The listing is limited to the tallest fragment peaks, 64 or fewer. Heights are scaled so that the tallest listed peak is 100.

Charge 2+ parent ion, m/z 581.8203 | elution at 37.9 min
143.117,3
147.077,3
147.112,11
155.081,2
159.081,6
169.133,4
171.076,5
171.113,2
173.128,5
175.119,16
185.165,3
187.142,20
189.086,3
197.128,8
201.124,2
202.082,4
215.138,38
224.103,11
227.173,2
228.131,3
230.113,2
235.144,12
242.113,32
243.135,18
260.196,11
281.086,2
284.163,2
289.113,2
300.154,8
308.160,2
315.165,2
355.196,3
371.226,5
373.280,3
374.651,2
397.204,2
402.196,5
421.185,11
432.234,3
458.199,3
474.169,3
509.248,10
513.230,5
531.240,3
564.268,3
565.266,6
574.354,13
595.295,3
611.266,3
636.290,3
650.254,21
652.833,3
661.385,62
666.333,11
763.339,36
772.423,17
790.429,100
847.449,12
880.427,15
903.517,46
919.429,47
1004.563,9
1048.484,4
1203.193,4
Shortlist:
  ASTLESSNLLK (99%)
Monoisotopic mass: 1161.6241 Da
Intensity explained: 57%
Bonds covered: 8 of 10
Peak identities:
mz,ion
147.112,y1
260.196,y2
373.280,y3
574.354,y5
661.385,y6
790.429,y7
903.517,y8
1004.563,y9
772.423,y7-18
242.113,b3-18
355.196,b4-18
171.076,int ST-18
187.142,int TL-28
189.086,int ST
197.128,int TL-18
202.082,int SN
215.138,int TL
227.173,int LL
243.135,int LE
289.113,int SSN
315.165,int SNL
402.196,int SSNL

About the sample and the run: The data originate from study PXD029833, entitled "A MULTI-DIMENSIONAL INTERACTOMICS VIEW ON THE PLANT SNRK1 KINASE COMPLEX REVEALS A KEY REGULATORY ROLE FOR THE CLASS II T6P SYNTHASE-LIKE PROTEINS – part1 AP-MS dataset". The sample analysed here came from Arabidopsis thaliana. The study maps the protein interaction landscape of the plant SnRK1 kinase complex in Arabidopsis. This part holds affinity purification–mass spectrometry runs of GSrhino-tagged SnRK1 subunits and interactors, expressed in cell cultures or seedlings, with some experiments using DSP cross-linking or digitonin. Enzyme used for proteolysis: trypsin.